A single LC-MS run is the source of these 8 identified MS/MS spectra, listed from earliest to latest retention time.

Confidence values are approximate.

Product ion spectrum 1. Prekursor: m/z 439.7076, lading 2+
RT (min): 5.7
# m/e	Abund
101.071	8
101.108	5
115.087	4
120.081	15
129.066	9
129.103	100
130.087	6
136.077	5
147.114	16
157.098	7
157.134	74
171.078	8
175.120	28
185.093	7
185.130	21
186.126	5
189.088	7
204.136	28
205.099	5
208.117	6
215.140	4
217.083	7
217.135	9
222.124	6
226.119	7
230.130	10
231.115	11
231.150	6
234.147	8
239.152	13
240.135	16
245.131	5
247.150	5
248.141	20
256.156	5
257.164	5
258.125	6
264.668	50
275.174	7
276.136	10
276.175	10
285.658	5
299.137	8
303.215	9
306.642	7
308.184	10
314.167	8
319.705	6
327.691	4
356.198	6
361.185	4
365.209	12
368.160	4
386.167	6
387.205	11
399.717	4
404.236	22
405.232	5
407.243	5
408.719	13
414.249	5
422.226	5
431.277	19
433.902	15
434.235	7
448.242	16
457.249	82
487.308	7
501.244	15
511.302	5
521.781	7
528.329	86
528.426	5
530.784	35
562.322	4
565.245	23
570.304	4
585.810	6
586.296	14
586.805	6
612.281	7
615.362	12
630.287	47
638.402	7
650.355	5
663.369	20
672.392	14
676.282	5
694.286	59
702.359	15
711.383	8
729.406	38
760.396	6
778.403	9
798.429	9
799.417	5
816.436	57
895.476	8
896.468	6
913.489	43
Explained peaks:
  175.12 y1 +R
  361.19 y3 +GE
  565.25 y5 +GM[+15.9949]
  694.29 y6 +E
  185.13 b2 +AI
  501.24 y5-CH4SO
  630.29 y6-CH4SO
  157.13 a2
Candidates, best first:
1) AIEGM[+15.9949]GER (0.99)
Backbone bonds with an ion: 4 of 7; Residues the ladder does not order: A1-I2, G4-M5, G6-E7
Likely co-fragmented peptide: KQFPSGGSPQKR, 3+, precursor 439.58. Ions: b2 257.16, y2 303.22, y3 431.28, y4 528.33, y5 615.36, b7 702.36, y7 729.41, y8 816.44, y9 913.49

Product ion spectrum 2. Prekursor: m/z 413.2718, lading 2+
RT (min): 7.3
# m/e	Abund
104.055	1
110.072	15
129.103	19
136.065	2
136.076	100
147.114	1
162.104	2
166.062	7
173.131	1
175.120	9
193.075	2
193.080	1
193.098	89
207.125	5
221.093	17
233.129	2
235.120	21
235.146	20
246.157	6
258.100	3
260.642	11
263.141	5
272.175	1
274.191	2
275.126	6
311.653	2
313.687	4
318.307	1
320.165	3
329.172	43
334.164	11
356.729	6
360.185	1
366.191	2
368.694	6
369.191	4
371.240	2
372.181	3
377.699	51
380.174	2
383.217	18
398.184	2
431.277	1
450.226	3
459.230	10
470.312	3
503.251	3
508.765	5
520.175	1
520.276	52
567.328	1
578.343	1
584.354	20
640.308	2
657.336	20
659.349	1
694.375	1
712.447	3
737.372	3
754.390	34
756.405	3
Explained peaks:
  175.12 y1 +R
  272.18 y2 +P
  371.24 y3 +V
  470.31 y4 +V
  584.35 y5 +N
  712.45 y6 +K
  356.73 y6++
  567.33 y5-NH3
Candidates, best first:
1) IKNVVPR (0.90)
Backbone bonds with an ion: 6 of 6; Residues the ladder does not order: none
Likely co-fragmented peptide: GYVYPHHHAR, 3+, precursor 412.87. Ions: b2 221.09, y2 246.16, y3 383.22, y4 520.28, y5 657.34, y6 754.39

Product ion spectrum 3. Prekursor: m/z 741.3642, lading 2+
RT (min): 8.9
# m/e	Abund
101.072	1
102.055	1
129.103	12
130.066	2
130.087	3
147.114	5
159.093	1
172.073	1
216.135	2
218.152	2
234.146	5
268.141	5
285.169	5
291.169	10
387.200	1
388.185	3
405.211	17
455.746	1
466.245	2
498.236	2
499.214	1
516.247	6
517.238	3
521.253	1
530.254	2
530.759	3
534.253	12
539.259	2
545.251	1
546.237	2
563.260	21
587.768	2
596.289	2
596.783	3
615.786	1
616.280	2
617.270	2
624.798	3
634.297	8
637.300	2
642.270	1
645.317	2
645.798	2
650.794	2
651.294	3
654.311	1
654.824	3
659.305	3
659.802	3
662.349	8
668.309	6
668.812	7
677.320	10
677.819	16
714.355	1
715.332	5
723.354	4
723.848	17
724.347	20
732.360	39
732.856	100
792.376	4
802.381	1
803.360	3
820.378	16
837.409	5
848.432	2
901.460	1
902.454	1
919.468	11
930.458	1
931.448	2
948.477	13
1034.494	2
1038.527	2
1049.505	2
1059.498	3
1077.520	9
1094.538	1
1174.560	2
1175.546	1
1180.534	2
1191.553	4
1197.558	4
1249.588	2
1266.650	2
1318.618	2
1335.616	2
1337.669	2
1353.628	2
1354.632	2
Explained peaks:
  147.11 y1 +K
  234.15 y2 +S
  291.17 y3 +G
  405.21 y4 +N
  534.25 y5 +E
  662.35 y6 +K
  848.43 y7 +W
  919.47 y8 +A
  1034.49 y9 +D
  1197.56 y10 +Y
  285.17 b2 +QR
  563.26 b4 +YD
  634.30 b5 +A
  820.38 b6 +W
  948.48 b7 +K
  1077.52 b8 +E
  539.26 b8++
  1191.55 b9 +N
  596.29 b9++
  624.80 b10++ +G
  1335.62 b11 +S
  668.31 b11++
  129.10 y1-H2O
  130.09 y1-NH3
  216.14 y2-H2O
  387.20 y4-H2O
  388.19 y4-NH3
  516.25 y5-H2O
  645.32 y6-NH3
  901.46 y8-H2O
  902.45 y8-NH3
  1180.53 y10-NH3
  668.81 y11-NH3++
  268.14 b2-NH3
  545.25 b4-H2O
  546.24 b4-NH3
  616.28 b5-H2O
  617.27 b5-NH3
  803.36 b6-NH3
  930.46 b7-H2O
  931.45 b7-NH3
  1059.50 b8-H2O
  530.25 b8-H2O++
  587.77 b9-NH3++
  615.79 b10-H2O++
  659.31 b11-H2O++
  659.80 b11-NH3++
  101.07 a1
  732.36 precursor-H2O++
  732.86 precursor-NH3++
  172.07 internal-NG
  102.06 E immonium
  159.09 W immonium
Candidates, best first:
1) QRYDAWKENGSK (0.99)
Backbone bonds with an ion: 10 of 11; Residues the ladder does not order: Q1-R2

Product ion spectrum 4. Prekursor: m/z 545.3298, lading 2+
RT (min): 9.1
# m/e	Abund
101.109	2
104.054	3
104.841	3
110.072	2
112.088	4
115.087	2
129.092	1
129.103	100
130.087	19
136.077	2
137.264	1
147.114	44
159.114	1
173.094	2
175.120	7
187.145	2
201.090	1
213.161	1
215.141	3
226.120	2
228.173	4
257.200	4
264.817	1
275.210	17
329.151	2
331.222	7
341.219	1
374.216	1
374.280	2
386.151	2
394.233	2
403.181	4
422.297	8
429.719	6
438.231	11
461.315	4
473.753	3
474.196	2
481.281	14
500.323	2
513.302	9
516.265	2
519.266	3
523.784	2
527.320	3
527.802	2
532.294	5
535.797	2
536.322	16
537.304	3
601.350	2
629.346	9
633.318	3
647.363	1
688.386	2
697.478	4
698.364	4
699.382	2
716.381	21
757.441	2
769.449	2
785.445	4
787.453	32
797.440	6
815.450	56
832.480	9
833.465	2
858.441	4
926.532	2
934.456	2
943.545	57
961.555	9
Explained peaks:
  147.11 y1 +K
  275.21 y2 +K
  374.28 y3 +V
  461.32 y4 +S
  422.30 y7++ +RIL
  403.18 b3 +MDR
  516.27 b4 +I
  629.35 b5 +L
  716.38 b6 +S
  815.45 b7 +V
  943.55 b8 +K
  129.10 y1-H2O
  130.09 y1-NH3
  257.20 y2-H2O
  386.15 b3-NH3
  698.36 b6-H2O
  797.44 b7-H2O
  926.53 b8-NH3
  601.35 a5
  688.39 a6
  787.45 a7
  536.32 precursor-H2O++
  228.17 internal-VK
  101.11 K immonium
  104.05 M immonium
  112.09 R-NH3 immonium
Candidates, best first:
1) MDRILSVKK (0.99)
Backbone bonds with an ion: 7 of 8; Residues the ladder does not order: M1-D2

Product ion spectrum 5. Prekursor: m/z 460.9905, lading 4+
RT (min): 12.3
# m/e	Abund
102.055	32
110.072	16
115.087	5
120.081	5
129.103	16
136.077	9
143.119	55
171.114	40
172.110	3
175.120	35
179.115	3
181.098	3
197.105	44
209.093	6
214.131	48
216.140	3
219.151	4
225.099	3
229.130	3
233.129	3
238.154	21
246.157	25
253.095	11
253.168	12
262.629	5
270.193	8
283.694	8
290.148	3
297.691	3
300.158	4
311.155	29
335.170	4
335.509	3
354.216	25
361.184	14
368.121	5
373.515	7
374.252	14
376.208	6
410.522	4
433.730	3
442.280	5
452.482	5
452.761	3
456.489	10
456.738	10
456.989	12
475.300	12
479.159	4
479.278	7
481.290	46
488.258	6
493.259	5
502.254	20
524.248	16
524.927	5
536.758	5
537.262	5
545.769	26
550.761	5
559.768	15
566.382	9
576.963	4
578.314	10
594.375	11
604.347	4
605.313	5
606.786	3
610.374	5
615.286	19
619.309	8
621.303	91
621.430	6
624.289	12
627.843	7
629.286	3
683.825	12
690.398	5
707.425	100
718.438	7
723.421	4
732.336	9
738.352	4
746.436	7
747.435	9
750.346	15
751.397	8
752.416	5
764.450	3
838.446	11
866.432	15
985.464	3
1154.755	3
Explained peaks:
  175.12 y1 +R
  246.16 y2 +A
  374.25 y3 +K
  475.30 y4 +T
  238.15 y4++
  604.35 y5 +E
  376.21 y6++ +F
  866.43 y7 +D
  433.73 y7++
  502.25 y8++ +H
  335.17 y8+++
  559.77 y9++ +D
  373.52 y9+++
  624.29 y10++ +E
  270.19 b2 +LR
  481.29 b4 +PN
  594.38 b5 +I
  297.69 b5++
  723.42 b6 +E
  838.45 b7 +D
  488.26 b8++ +H
  545.77 b9++ +D
  619.31 b10++ +F
  683.83 b11++ +E
  229.13 y2-NH3
  179.12 y3-NH3++
  550.76 y9-H2O++
  615.29 y10-H2O++
  253.17 b2-NH3
  536.76 b9-H2O++
  537.26 b9-NH3++
  566.38 a5
  456.49 precursor-H2O++++
  456.74 precursor-NH3++++
  368.12 internal-DHD
  102.06 E immonium
  110.07 H immonium
  120.08 F immonium
  456.99 precursor-NH3++++ iso1
Candidates, best first:
1) LRPNIEDHDFETKAR (0.99)
Backbone bonds with an ion: 12 of 14; Residues the ladder does not order: L1-R2, P3-N4
Likely co-fragmented peptide: GLEPYADR, 2+, precursor 460.73. Ions: b2 171.11, y2 290.15, b3 300.16, y3 361.18, y4 524.25, y5 621.30, y6 750.35

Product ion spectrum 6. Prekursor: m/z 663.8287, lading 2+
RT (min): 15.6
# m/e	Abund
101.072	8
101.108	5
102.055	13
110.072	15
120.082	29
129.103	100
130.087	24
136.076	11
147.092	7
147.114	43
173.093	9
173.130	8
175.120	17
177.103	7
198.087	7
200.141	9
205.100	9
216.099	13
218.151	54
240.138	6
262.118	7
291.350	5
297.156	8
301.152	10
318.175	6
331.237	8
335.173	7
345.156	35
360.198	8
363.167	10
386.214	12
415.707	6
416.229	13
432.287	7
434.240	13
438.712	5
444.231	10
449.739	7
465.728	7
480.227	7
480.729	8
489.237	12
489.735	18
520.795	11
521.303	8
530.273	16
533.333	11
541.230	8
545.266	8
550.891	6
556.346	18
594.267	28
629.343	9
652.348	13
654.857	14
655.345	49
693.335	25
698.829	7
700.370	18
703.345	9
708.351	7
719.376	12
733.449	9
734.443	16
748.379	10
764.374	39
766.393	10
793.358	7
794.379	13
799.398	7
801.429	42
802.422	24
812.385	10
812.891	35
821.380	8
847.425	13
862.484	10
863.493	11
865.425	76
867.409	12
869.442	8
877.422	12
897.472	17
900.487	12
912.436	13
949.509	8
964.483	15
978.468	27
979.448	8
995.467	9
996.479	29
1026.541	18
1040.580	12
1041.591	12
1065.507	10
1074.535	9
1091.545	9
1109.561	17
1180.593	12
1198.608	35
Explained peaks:
  175.12 y1 +R
  360.20 y4 +GGA
  594.27 y6 +SM[+15.9949]
  693.34 y7 +V
  764.37 y8 +A
  865.43 y9 +T
  964.48 y10 +V
  205.10 b2 +FG
  262.12 b3 +G
  363.17 b4 +T
  700.37 y8-CH4SO
  847.43 y9-H2O
  900.49 y10-CH4SO
  345.16 b4-H2O
  444.23 b5-H2O
  545.27 b6-H2O
  802.42 b9-H2O
  177.10 a2
  335.17 a4
  198.09 internal-GGT-H2O
  216.10 internal-GGT
  120.08 F immonium
Candidates, best first:
1) FGGTVTAVSM[+15.9949]GGAR (0.99)
Backbone bonds with an ion: 9 of 13; Residues the ladder does not order: F1-G2, S9-M10, G11-A13
Likely co-fragmented peptide: KGDYESITTIAK, 2+, precursor 663.35. Ions: y1 147.11, y2 218.15, b3 301.15, y3 331.24, y5 533.33, y7 733.45, y8 862.48, b9 995.47

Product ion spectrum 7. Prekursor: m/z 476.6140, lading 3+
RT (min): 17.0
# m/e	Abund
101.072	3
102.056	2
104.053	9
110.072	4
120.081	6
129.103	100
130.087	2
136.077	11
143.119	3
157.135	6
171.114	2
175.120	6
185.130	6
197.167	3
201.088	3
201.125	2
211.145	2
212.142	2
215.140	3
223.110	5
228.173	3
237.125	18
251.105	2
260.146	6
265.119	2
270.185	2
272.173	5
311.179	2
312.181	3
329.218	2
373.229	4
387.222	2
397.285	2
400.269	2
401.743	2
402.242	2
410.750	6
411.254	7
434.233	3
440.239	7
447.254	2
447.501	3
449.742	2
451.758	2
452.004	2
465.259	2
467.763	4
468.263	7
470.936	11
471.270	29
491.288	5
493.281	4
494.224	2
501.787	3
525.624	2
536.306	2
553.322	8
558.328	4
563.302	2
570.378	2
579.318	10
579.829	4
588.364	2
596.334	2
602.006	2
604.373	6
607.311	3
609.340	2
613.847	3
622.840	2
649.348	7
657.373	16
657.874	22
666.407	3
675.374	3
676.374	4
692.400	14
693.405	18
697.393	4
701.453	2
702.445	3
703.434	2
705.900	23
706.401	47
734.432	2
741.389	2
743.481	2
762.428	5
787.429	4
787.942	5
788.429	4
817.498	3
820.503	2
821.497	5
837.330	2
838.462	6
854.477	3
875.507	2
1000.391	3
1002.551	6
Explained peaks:
  175.12 y1 +R
  312.18 y2 +H
  440.24 y3 +Q
  553.32 y4 +L
  666.41 y5 +L
  579.83 y11++
  171.11 b2 +GI
  270.19 b3 +V
  649.35 b8
  762.43 b9 +L
  875.51 b10 +L
  536.31 y4-NH3
  143.12 a2
  734.43 a9
  470.94 precursor-NH3+++
  101.07 Q immonium
  110.07 H immonium
Candidates, best first:
1) GIVHGAGGLLLQHR (0.90)
Backbone bonds with an ion: 8 of 13; Residues the ladder does not order: G1-I2, H4-G8

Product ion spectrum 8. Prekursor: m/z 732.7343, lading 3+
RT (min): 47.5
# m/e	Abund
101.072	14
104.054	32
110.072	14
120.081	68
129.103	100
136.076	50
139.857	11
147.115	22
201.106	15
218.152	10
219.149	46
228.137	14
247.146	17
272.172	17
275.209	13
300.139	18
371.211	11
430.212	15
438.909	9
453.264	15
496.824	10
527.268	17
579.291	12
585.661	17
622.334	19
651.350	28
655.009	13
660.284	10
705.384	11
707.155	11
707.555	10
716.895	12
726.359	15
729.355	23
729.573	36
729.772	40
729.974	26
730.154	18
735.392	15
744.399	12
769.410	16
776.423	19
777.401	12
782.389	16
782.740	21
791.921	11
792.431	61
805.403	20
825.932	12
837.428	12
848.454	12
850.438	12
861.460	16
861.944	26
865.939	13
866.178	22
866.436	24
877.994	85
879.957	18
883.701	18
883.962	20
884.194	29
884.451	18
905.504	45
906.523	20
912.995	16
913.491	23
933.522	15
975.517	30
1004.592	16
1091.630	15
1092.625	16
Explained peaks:
  147.12 y1 +K
  275.21 y2 +K
  622.33 y5 +TMD
  792.43 y7 +GL
  905.50 y8 +I
  453.26 y8++
  1004.59 y9 +V
  1091.63 y10 +S
  776.42 y14++
  825.93 y15++ +V
  861.46 y16++ +A
  975.52 y18++ +PM
  247.15 b2 +VF
  129.10 y1-H2O
  219.15 a2
  300.14 internal-PMA
  430.21 internal-MAVQ
  527.27 internal-PMAVQ
  101.07 Q immonium
  104.05 M immonium
  120.08 F immonium
  1092.63 y10 iso1
Candidates, best first:
1) VFPMAVQFNASVIGLTMDKK (0.90)
Backbone bonds with an ion: 11 of 19; Residues the ladder does not order: V1-F2, P3-M4, Q7-A10, G14-L15, T16-D18

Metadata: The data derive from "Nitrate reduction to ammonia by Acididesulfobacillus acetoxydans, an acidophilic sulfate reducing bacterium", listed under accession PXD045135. Sample from Acididesulfobacillus acetoxydans. Recorded for this sample: strain: DSM 29876; material: cells; medium: anoxic basal medium with glycerol and yeast extract; time: mid-exponential phase; treatment: sulfate as electron acceptor (20 mM sulfate). Digestion was done with trypsin. How were the spectra acquired? On Orbitrap Exploris 480, using HCD.